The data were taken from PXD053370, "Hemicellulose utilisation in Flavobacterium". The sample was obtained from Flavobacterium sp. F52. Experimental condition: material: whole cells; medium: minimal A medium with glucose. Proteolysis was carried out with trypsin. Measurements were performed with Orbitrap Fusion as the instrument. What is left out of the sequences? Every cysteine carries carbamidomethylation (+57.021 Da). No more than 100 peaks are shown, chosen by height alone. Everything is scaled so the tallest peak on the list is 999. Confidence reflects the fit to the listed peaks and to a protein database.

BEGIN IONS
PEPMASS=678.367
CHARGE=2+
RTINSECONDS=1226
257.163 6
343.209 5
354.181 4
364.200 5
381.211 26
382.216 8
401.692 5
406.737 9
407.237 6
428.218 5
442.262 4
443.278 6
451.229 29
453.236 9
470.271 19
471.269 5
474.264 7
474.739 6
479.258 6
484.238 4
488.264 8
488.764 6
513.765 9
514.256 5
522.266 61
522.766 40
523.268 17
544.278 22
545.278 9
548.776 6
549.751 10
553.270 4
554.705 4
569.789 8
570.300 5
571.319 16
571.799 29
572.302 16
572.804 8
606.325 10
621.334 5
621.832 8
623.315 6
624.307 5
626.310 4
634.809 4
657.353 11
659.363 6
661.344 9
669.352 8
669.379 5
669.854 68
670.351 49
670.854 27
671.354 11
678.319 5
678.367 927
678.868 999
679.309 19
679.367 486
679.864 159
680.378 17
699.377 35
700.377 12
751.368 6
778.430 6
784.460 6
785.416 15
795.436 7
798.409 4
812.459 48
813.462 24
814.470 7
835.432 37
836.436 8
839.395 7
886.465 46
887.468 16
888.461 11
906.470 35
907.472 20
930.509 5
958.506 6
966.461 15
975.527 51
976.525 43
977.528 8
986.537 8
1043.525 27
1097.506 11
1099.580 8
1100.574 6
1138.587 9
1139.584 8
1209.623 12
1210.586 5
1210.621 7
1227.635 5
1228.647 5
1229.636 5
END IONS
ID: KGANVTQLYYAK (very strong)
Formula: C62H98N16O18; Theoretical neutral mass: 1354.7245 Da; Share of listed intensity explained: 84%; Bonds covered: 9 of 11; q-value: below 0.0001; Neutral mass: 1354.719 Da; Residues the ladder does not order: G2-A3, N4-V5
What each peak is: 257.163: b3; 354.181: b4-NH3; 381.211: y3; 382.216: y3 M+1; 406.737: b8++; 407.237: b8++ M+1; 442.262: int(VTQL); 470.271: b5; 479.258: b9-H2O++; 488.264: b9++; 488.764: b9++ M+1; 544.278: y4; 545.278: y4 M+1; 569.789: b10++; 571.319: b6; 657.353: y5; 669.352: precursor-H2O++; 669.854: precursor-NH3++; 670.351: precursor-NH3++ M+1; 670.854: precursor-NH3++ M+2; 671.354: precursor-NH3++ M+3; 678.367: precursor++; 678.868: precursor++ M+1; 679.367: precursor++ M+2; 679.864: precursor++ M+3; 699.377: b7; 700.377: b7 M+1; 785.416: y6; 795.436: b8-NH3; 812.459: b8; 813.462: b8 M+1; 814.470: b8 M+2; 886.465: y7; 887.468: y7 M+1; 958.506: b9-NH3; 975.527: b9; 976.525: b9 M+1; 977.528: b9 M+2; 1099.580: y9; 1100.574: y9 M+1; 1138.587: b10; 1139.584: b10 M+1; 1209.623: b11; 1210.586: y11-NH3; 1210.621: b11 M+1; 1227.635: y11; 1228.647: y11 M+1